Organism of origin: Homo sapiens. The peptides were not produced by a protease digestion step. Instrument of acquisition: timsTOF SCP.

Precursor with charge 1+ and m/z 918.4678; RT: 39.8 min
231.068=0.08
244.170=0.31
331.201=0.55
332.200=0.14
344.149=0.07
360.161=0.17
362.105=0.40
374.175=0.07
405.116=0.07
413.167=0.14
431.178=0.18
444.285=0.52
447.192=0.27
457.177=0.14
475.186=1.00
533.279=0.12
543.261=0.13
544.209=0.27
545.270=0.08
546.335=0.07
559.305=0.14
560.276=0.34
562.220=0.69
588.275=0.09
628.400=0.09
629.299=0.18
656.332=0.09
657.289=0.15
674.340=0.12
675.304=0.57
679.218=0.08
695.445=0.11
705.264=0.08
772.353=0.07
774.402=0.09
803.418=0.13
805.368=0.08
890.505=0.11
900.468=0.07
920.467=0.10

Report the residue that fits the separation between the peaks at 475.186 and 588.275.
Observed 113.089, residue mass 113.084, matched to leucine or isoleucine (L/I).

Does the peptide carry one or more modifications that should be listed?
No modification to report.

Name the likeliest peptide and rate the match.
LMDDLSPK
Probability correct: 99%
Not ruled out: nothing close

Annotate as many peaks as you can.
{"y2": 244.170, "y3": 331.201, "y3 iso1": 332.200, "internal DDL": 344.149, "b3": 360.161, "internal MDD": 362.105, "internal DDLS": 431.178, "y4": 444.285, "a4": 447.192, "b4-H2O": 457.177, "b4": 475.186, "y5": 559.305, "a5": 560.276, "b5": 588.275, "y6-H2O": 656.332, "b6-H2O": 657.289, "y6": 674.340, "b6": 675.304, "b7": 772.353, "y7": 805.368, "p-H2O": 900.468}

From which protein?
PABIR family member 2 (PABIR2, Q7Z309), residues 240 to 247.

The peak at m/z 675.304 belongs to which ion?
The ion b6 accounts for m/z 675.304: the first 6 residues (LMDDLS), charge 1+.